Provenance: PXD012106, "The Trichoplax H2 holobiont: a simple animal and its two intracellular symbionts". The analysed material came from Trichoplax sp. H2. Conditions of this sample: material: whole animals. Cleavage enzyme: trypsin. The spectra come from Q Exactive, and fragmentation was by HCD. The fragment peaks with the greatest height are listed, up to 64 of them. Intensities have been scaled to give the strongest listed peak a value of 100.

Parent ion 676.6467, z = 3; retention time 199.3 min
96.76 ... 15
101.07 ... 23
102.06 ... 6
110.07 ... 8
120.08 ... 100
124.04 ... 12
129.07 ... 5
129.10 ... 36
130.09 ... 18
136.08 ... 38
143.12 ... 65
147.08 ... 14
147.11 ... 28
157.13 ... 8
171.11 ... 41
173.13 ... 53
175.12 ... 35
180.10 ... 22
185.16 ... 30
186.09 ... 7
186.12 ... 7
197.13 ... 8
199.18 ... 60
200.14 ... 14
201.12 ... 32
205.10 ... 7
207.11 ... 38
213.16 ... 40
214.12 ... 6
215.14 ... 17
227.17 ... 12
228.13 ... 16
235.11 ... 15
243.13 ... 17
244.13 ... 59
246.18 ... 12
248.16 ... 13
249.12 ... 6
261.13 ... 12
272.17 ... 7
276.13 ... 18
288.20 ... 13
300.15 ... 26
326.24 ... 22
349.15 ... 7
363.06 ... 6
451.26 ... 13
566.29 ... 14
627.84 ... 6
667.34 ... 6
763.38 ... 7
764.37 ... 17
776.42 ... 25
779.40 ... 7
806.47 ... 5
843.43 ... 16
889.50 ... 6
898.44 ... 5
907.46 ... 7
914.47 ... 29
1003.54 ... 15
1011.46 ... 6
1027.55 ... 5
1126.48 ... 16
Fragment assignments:
101.07 imm Q
102.06 imm E
120.08 imm F
136.08 imm Y
175.12 y1
207.11 a2
235.11 b2
288.20 y2
349.15 b3
451.26 y3
566.29 y4
779.40 y6
907.46 y7
Call: SFNLEAGQNC[Carbamidomethyl]QNVDYLR - 99%
PTMs: carbamidomethylation on C10
Calculated monoisotopic mass: 2026.9167 Da
Error: +0.8 ppm
Cleavages seen: 8 of 16
Protein match: Cubilin (TRIADDRAFT_53561, B3RPJ1)
Location: 2705-2721
Observed mass: 2026.918 Da
Order taken from the database: S1-F2, L4-C10, N12-V13